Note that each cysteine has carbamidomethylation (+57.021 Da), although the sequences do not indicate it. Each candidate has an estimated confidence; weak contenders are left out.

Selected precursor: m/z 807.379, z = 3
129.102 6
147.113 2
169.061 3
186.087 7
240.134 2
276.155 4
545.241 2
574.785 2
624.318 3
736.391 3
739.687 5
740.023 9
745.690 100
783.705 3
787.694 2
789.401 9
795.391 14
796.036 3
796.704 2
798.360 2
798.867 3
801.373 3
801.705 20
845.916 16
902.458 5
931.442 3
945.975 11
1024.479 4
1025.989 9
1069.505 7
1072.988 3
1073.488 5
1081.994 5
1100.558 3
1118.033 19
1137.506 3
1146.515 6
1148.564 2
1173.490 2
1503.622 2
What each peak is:
147.113,y1+ +K
795.391,y15++
845.916,y16++ +T
902.458,y17++ +I
945.975,y18++ +S
1025.989,y19++ +C
1069.505,y20++ +S
1118.033,y21++ +P
745.690,y21+++
783.705,y22+++ +N
186.087,b2+ +AN
129.102,y1-H2O+
169.061,b2-NH3+
1024.479,b10-NH3+
801.373,precursor-H2O+++
801.705,precursor-NH3+++
545.241,internal PSCSI
Ranked matches:
  ANPSCSITPITGNNSDKSEDKGK, probability 90%
Calculated mass: 2419.1285 Da; Bonds covered: 9 of 22; Precursor neutral mass: 2419.115 Da; Order not shown by the fragments: P9-G22

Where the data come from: Experimental condition: run type: standard. How were the ions fragmented? By HCD. The peptides are synthetic standards.